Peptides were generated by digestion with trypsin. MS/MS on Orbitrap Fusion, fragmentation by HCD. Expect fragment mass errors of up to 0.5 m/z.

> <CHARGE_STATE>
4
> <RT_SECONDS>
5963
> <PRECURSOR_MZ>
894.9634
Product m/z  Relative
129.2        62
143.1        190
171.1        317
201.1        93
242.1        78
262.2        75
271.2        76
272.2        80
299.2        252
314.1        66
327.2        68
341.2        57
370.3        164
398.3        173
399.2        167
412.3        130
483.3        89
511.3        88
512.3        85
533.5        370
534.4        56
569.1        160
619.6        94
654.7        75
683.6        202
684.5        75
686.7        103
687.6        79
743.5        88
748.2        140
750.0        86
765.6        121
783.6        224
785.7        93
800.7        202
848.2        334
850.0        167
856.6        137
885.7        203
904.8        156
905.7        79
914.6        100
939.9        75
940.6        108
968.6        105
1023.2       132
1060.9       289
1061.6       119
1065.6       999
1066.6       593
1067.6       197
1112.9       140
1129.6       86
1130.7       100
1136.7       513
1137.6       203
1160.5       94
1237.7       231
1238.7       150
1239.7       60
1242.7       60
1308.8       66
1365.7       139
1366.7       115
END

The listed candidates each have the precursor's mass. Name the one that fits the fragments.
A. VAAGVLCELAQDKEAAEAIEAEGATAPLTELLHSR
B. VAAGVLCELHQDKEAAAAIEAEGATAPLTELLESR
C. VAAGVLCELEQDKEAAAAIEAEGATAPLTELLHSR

Candidate A. How many b and y ions match? 33 for A, 15 for B and 31 for C.

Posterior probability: 0.99
Explained peaks: a2 = 143.1 | b2 = 171.1 | b3 = 242.1 | y2 = 262.2 | a4 = 271.2 | b4 = 299.2 | a5 = 370.3 | b5 = 398.3 | y3 = 399.2 | a6 = 483.3 | b6 = 511.3 | y4 = 512.3 | y9 2+ = 533.5 | y10 2+ = 569.1 | y11 2+ = 619.6 | y13 2+ = 683.6 | b8 = 743.5 | y14 2+ = 748.2 | b15 2+ = 750.0 | y15 2+ = 783.6 | b16 2+ = 785.7 | y16 2+ = 848.2 | b17 2+ = 850.0 | b9 = 856.6 | b18 2+ = 885.7 | y17 2+ = 904.8 | y18 2+ = 939.9 | y8 = 968.6 | y30 3+ = 1060.9 | y9 = 1065.6 | y9 isotope = 1066.6 | y32 3+ = 1112.9 | y10 = 1136.7 | y10 isotope = 1137.6 | y11 = 1237.7 | y11 isotope = 1238.7 | y12 = 1308.8 | y13 = 1365.7 | y13 isotope = 1366.7